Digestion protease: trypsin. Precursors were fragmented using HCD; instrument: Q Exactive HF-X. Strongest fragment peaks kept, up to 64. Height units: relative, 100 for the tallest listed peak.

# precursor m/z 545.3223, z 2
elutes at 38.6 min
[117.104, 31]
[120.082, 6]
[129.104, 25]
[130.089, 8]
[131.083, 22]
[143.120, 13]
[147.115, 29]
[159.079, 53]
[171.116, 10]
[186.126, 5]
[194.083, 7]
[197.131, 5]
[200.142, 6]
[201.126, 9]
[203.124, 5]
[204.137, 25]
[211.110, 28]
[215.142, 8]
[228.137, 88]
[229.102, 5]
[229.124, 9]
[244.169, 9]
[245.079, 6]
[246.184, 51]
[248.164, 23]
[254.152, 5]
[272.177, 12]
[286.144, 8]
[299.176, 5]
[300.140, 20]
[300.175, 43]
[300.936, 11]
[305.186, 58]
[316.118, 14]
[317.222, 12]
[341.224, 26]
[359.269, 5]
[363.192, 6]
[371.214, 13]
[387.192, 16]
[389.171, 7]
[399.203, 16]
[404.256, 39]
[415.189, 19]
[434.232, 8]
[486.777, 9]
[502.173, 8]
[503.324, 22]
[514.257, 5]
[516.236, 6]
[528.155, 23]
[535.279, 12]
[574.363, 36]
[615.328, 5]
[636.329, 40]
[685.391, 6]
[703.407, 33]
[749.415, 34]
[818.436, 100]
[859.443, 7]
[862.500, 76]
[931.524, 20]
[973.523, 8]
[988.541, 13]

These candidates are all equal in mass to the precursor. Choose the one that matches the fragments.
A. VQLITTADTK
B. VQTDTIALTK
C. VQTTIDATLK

A fits best. For the b and y ions, the match counts are 10 for A, 4 for B and 3 for C.

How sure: high, 90%
Matched peaks:
* 228.137 = b2
* 862.500 = y8
* 636.329 = y6
* 749.415 = y7
* 147.115 = y1
* 211.110 = b2-NH3
* 341.224 = b3
* 129.104 = y1-H2O
* 248.164 = y2
* 535.279 = y5
* 486.777 = y9-H2O++
* 130.089 = y1-NH3
* 434.232 = y4
* 389.171 = internal TTAD
* 200.142 = a2
* 363.192 = y3
Likely also present: TGLDEAVVTGK [z=2] - b2 159.079, y2 204.137, y3 305.186, b4 387.192, y4 404.256, y5 503.324, b5 516.236, y6 574.363, y7 703.407, y8 818.436, y9 931.524, y10 988.541